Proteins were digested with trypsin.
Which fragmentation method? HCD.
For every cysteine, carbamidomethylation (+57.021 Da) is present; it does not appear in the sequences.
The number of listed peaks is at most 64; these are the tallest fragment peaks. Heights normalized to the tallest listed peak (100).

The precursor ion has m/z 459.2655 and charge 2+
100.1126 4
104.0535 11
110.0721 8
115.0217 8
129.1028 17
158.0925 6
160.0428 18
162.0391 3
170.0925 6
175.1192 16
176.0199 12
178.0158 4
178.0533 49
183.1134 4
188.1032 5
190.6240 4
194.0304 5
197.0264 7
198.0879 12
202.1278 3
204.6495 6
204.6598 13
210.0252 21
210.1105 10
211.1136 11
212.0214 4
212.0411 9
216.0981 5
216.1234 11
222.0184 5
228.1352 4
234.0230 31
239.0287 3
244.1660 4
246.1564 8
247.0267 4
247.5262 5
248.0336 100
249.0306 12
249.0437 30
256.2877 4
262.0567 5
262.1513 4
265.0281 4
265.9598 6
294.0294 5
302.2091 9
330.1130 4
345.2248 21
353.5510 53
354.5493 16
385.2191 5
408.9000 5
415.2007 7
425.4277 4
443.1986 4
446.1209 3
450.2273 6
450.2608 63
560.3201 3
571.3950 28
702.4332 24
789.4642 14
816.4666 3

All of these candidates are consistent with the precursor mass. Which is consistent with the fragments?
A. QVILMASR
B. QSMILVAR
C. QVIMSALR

Answer: B
The b and y ion matches total 4 for A, 7 for B and 3 for C.

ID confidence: almost certain
Identified fragments: 175.1192 [y1]; 246.1564 [y2]; 345.2248 [y3]; 571.3950 [y5]; 702.4332 [y6]; 789.4642 [y7]; 216.0981 [b2]; 158.0925 [y1-NH3]; 198.0879 [b2-H2O]; 330.1130 [b3-NH3]; 443.1986 [b4-NH3]; 188.1032 [a2]; 450.2608 [prec-H2O++]; 104.0535 [imm. M]